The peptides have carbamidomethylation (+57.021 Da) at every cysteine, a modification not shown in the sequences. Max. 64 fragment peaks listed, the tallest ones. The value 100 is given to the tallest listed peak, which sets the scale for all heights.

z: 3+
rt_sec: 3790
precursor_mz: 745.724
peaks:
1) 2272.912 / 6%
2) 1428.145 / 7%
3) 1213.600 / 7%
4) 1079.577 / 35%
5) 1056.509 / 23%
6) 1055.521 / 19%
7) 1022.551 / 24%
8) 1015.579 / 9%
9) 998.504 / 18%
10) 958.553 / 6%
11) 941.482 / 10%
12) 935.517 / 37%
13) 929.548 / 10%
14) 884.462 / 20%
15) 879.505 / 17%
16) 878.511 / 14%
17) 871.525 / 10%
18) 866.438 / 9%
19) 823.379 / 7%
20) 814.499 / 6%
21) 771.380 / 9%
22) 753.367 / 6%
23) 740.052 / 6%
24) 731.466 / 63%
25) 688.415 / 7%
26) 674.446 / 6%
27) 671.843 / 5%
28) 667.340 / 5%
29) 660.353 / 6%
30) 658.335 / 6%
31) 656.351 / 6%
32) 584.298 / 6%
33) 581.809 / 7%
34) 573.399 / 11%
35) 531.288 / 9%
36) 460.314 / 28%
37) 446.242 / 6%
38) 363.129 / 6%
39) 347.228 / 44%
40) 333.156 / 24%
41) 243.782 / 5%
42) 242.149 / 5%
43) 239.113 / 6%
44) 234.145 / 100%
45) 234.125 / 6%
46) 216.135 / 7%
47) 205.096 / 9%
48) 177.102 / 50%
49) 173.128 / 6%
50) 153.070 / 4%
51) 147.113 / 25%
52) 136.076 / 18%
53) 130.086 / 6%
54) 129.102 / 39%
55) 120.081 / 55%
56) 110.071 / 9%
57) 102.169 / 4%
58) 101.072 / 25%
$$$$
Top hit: GFQLTHSLGGGTGSGM(+15.99)GTLLLSK (prob. 0.50) or GFQLTHSLGGGTGSGM(+15.99)GTLLISK (prob. 0.50)
Labelled peaks (top candidate):
ion	m/z
y1	147.113
y2	234.145
y3	347.228
y4	460.314
y5	573.399
y6	674.446
y7	731.466
y8	878.511
y9	935.517
y10	1022.551
y11	1079.577
b2	205.096
b3	333.156
b4	446.242
b7	771.380
b8	884.462
b9	941.482
b10	998.504
b11	1055.521
b13	1213.600
y1-H2O	129.102
y1-NH3	130.086
y2-H2O	216.135
y8-CH4SO	814.499
y9-CH4SO	871.525
y10-CH4SO	958.553
y11-CH4SO	1015.579
y11-H2O^2	531.288
y12-H2O^2	581.809
y15-H2O^2	667.340
b7-H2O	753.367
b18-NH3^2	823.379
a2	177.102
prec-NH3^3	740.052
internal TH	239.113
internal QL	242.149
imm. Q	101.072
imm. H	110.071
imm. F	120.081

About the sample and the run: Derived from Homo sapiens. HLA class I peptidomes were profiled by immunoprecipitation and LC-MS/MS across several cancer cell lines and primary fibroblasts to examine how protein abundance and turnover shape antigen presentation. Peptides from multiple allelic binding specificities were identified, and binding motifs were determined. The sample: strain: SUP-B15; material: cells; extract: HLA class I bound peptides (immunoprecipitation); method: Q Exactive. The fragmentation method was HCD.